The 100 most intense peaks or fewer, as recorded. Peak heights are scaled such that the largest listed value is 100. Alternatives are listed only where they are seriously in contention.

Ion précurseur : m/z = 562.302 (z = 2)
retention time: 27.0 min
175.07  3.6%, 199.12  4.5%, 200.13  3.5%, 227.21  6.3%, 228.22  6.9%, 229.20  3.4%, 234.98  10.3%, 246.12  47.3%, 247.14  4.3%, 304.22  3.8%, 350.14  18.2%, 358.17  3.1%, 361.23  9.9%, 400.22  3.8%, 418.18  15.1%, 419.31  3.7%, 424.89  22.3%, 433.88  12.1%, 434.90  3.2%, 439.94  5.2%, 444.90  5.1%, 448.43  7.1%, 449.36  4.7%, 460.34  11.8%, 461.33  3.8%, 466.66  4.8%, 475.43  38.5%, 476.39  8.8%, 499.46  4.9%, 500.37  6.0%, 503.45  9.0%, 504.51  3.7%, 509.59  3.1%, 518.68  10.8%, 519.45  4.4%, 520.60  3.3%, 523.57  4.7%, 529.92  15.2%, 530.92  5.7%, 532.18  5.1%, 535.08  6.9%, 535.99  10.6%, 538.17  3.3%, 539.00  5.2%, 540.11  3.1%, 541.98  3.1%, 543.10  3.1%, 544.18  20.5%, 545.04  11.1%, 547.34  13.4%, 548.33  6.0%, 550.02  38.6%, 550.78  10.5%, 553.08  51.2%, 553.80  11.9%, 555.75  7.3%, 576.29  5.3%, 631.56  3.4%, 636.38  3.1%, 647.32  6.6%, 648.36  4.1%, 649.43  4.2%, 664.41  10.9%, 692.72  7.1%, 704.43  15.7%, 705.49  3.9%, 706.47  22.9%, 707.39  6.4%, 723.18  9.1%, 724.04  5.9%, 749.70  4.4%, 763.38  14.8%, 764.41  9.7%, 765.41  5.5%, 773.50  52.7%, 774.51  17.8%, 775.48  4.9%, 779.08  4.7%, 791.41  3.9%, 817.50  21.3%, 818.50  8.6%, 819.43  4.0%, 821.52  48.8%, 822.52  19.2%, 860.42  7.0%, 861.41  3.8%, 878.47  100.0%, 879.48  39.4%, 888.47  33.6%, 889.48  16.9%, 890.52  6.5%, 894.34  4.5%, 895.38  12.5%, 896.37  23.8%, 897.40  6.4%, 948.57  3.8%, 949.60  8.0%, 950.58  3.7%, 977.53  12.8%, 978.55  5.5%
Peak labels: 246.12: y2 +VK; 361.23: y3 +D; 460.34: y4 +V; 706.47: y6 +FV; 821.52: y7 +D; 949.60: y8 +K; 475.43: y8++; 175.07: b2 +SS; 418.18: b4 +KD; 664.41: b6 +FV; 763.38: b7 +V; 878.47: b8 +D; 977.53: b9 +V; 228.22: y2-H2O; 400.22: b4-H2O; 547.34: b5-H2O; 647.32: b6-NH3; 860.42: b8-H2O; 636.38: a6; 553.08: p-H2O++; 419.31: b4 isotope; 461.33: y4 isotope; 707.39: y6 isotope; 822.52: y7 isotope; 879.48: b8 isotope; 950.58: y8 isotope; 978.55: b9 isotope
Sequences that fit:
1. SSKDFVVDVK (confidence 0.99)
Calculated mass: 1122.5921 Da; Bond coverage: 7 of 9; Order taken from the database: F5-V6

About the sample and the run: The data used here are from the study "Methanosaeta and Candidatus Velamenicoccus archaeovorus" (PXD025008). The sample: run type: fraction series; organism: Methanosaeta and Candidatus Velamenicoccus archaeovorus (enrichment culture); material: cells; medium: methanogenic medium with limonene as carbon source; extract: 10 000 S pellet (10kS cells); fraction: gel slice 02. Proteolysis was carried out with trypsin. Run on LTQ Orbitrap Velos, fragmented with CID. Fragment tolerance: 0.5 m/z.